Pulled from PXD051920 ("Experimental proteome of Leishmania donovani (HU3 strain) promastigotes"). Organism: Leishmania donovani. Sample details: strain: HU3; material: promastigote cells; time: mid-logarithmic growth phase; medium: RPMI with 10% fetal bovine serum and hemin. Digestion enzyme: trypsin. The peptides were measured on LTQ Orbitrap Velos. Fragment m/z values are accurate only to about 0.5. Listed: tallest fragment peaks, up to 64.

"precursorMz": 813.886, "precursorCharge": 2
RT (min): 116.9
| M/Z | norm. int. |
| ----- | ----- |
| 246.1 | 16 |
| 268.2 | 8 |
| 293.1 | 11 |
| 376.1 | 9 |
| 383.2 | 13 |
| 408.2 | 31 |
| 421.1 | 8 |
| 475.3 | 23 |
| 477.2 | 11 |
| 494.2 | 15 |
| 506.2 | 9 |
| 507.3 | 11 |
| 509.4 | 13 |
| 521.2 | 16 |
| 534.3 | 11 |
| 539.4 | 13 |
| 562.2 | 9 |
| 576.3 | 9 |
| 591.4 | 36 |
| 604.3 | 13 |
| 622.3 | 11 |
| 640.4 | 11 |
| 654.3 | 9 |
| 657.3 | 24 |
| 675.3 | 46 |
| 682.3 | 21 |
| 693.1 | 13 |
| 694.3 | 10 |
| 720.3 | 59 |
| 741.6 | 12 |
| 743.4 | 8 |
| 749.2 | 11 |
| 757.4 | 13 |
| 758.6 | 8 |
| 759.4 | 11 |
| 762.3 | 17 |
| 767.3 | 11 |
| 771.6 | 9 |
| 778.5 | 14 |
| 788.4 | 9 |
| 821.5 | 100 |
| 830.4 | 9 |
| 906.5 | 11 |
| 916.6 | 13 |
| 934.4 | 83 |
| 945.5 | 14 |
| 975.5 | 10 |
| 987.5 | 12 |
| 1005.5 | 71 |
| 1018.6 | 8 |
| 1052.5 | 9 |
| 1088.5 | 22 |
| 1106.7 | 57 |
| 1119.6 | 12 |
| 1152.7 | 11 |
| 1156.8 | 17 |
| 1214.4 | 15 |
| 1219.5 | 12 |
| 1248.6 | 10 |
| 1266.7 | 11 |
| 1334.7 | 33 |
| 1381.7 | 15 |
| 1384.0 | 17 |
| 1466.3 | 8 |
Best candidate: YEDLTALTETEDAR, probability 0.99
Chemical formula: C68H107N17O29 | Monoisotopic mass: 1625.7421 Da | Cleavages seen: 10 of 13 | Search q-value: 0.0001 | From protein: Transmembrane protein, putative (CGC20_31925, A0A3S7WVR1) | Position in protein: 194-207 | Neutral mass: 1625.757 Da | Residues whose order the peaks leave open: Y1-E2, T10-E11, A13-R14
Peak annotations:
ion	m/z
y2	246.1
y5	591.4
y6	720.3
y7	821.5
y8	934.4
y9	1005.5
y10	1106.7
y11	1219.5
y12	1334.7
b2	293.1
b3	408.2
b4	521.2
b5	622.3
b11	1266.7
b12	1381.7
y9-H2O	987.5
b5-H2O	604.3
b6-H2O	675.3
b7-H2O	788.4
b9-H2O	1018.6
b10-H2O	1119.6
b11-H2O	1248.6